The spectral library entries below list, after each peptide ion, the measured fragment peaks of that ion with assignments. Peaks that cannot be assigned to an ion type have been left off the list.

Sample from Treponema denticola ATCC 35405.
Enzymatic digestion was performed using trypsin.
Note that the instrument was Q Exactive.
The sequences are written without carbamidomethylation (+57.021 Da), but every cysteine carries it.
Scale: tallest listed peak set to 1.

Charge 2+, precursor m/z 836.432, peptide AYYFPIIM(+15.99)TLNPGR
120.081|0.09 = immonium F;136.076|1.00 = immonium Y
175.119|0.07 = y1;183.149|0.22 = internal PI-28
207.113|0.42 = a2;211.144|0.16 = internal PI
235.107|0.56 = b2;245.128|0.03 = internal FP
283.144|0.13 = internal YF-28;299.140|0.03 = internal YY-28
311.139|0.03 = internal YF;312.166|0.06 = y3-17
324.227|0.06 = internal PII;327.132|0.02 = internal YY
329.193|0.20 = y3;398.171|0.16 = b3
426.208|0.04 = y4-17;443.236|0.08 = y4
471.262|0.03 = internal PIIM(+15.99);556.320|0.06 = y5
564.318|0.05 = y10^2;657.367|0.14 = y6
740.403|0.16 = y7-64;804.402|0.10 = y7
853.488|0.22 = y8-64;917.487|0.12 = y8
966.570|0.11 = y9-64;1030.571|0.04 = y9
1063.625|0.96 = y10-64;1127.623|0.18 = y10
1210.694|0.13 = y11-64;1373.757|0.05 = y12-64
Estimated probability: 0.99

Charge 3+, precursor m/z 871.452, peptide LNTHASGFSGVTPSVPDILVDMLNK
120.081|0.40 = immonium F;129.102|0.44 = y1-18
157.097|0.24 = internal GV;167.081|1.00 = internal PS-18
185.092|0.69 = internal PS;199.107|0.22 = internal TP
201.123|0.21 = internal VT;213.087|0.88 = internal PD
244.129|0.15 = y2-17;261.155|0.43 = y2
266.149|0.47 = internal PSV-18;284.160|0.18 = internal PSV
298.176|0.16 = internal VTP;326.171|0.92 = internal PDI
374.240|0.17 = y3;438.245|0.16 = a4
439.254|0.57 = internal PDIL;466.240|0.26 = b4
505.280|0.37 = y4;509.283|0.18 = a5
537.277|0.43 = b5;586.788|0.17 = b12^2
620.306|0.42 = y5;624.309|0.19 = b6
653.351|0.42 = internal PDILVD;719.375|0.30 = y6
828.398|0.27 = b8;832.458|0.26 = y7
954.442|0.26 = b10-18;972.453|0.46 = b10
1043.525|0.16 = a11;1071.520|0.37 = b11
1154.558|0.21 = b12-18;1157.622|0.80 = y10
1172.569|0.18 = b12
Estimated probability: 0.99

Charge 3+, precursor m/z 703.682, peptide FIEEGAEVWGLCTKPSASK
120.081|1.00 = immonium F;129.066|0.09 = internal GA
129.102|0.15 = y1-18;147.113|0.06 = y1
159.092|0.17 = immonium W;201.087|0.09 = internal AE
215.139|0.05 = internal IE-28;229.118|0.04 = internal EV
230.150|0.06 = internal TK;231.097|0.04 = internal EE-28
233.165|0.88 = a2;234.145|0.07 = y2
241.082|0.11 = internal EE-18;243.134|0.05 = internal IE
244.109|0.05 = internal WG;258.108|0.19 = internal EGA
259.090|0.05 = internal EE;261.160|0.17 = b2
262.085|0.05 = internal CT;298.103|0.13 = internal EEG-18
316.113|0.05 = internal EEG;331.143|0.04 = internal GLC
387.150|0.08 = internal EEGA;471.256|0.06 = y5-18
489.267|0.40 = y5;617.363|0.07 = y6
617.816|0.07 = y11^2;718.411|0.06 = y7
878.440|0.12 = y8;991.524|0.05 = y9
1048.545|0.22 = y10;1234.624|0.16 = y11
Estimated probability: 0.99

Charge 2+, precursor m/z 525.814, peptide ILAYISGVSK
129.102|0.48 = y1-18;130.086|0.18 = y1-17
136.076|0.56 = immonium Y;147.113|0.27 = y1
173.129|0.07 = internal IS-28;187.108|0.10 = internal VS
199.180|1.00 = a2;201.124|0.11 = internal IS
207.113|0.15 = internal AY-28;216.134|0.13 = y2-18
227.175|0.49 = b2;234.145|0.38 = y2
235.108|0.21 = internal AY;244.129|0.11 = internal SGV
258.145|0.07 = internal ISG;298.212|0.08 = b3
333.213|0.08 = y3;348.192|0.12 = internal LAY
390.235|0.23 = y4;477.267|0.47 = y5
590.352|0.21 = y6;753.413|0.18 = y7
824.451|0.30 = y8
Estimated probability: 0.99

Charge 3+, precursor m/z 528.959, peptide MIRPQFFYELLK
120.081|1.00 = immonium F;129.102|0.51 = y1-18
130.086|0.28 = y1-17;136.076|0.31 = immonium Y
147.113|0.42 = y1;217.137|0.27 = a2
260.197|0.20 = y2;373.278|0.09 = y3
401.232|0.12 = b3;406.198|0.11 = internal YEL
598.351|0.12 = a5;626.342|0.22 = b5
665.385|0.11 = y5;745.417|0.24 = a6
773.417|0.09 = b6
Estimated probability: 0.99